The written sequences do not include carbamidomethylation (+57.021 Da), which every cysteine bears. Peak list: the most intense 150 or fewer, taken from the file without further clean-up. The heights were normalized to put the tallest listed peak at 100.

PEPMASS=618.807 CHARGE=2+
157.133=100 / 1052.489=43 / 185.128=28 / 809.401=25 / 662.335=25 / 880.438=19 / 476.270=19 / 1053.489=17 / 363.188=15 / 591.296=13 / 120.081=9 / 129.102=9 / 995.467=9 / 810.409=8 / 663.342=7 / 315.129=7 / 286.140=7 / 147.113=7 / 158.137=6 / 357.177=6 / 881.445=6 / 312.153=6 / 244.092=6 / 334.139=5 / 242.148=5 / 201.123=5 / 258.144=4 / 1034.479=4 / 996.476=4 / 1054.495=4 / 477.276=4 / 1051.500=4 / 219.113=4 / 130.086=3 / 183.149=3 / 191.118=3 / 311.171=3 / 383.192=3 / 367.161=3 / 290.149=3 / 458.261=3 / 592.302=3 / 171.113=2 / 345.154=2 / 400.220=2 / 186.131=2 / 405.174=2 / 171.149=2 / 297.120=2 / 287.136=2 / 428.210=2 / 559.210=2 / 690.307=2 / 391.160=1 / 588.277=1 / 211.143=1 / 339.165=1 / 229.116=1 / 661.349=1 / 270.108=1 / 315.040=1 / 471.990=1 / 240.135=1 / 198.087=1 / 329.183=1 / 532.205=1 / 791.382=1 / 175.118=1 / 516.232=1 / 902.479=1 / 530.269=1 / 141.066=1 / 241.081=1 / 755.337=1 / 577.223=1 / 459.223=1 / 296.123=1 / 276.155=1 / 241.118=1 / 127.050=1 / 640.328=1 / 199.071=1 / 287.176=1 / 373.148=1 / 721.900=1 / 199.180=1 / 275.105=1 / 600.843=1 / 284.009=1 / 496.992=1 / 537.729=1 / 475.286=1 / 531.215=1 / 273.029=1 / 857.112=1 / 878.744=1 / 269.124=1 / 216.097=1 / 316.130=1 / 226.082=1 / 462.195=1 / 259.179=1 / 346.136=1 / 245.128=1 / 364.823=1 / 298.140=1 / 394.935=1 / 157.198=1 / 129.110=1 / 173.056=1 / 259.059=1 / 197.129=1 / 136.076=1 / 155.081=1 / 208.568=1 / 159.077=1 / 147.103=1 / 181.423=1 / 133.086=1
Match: ALGDAFADLSQ(deam)K, 99%
Modifications: deamidation on Q11
Chemical formula: C54H85N13O20
Theoretical neutral mass: 1235.6034 Da
Backbone bonds with an ion: 10 of 11
From protein: Arfaptin-2 (ARFIP2, P53365)
Position in protein: 163-174
Taxon: Homo sapiens
Ions assigned: 120.081 (imm. F); 129.102 (y1-H2O); 130.086 (y1-NH3); 147.113 (y1); 157.133 (a2); 158.137 (a2 13C); 171.113 (int LG); 173.056 (int GD); 185.128 (b2); 186.131 (b2 13C); 191.118 (int AF-CO); 201.123 (int LS); 219.113 (int AF); 229.116 (int DL); 242.148 (b3); 244.092 (int GDA); 258.144 (y2-H2O); 276.155 (y2); 286.140 (int LGD); 290.149 (int AFA); 329.183 (a4); 334.139 (int DAF); 339.165 (b4-H2O); 357.177 (b4); 363.188 (y3); 391.160 (int GDAF); 400.220 (a5); 405.174 (int DAFA); 428.210 (b5); 458.261 (y4-H2O); 476.270 (y4); 477.276 (y4 13C); 591.296 (y5); 592.302 (y5 13C); 662.335 (y6); 663.342 (y6 13C); 809.401 (y7); 810.409 (y7 13C); 880.438 (y8); 881.445 (y8 13C); 995.467 (y9); 996.476 (y9 13C); 1034.479 (y10-H2O); 1052.489 (y10); 1053.489 (y10 13C); 1054.495 (y10 13C2)

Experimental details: This sample is of Homo sapiens origin. The technique used to fragment the peptides was HCD.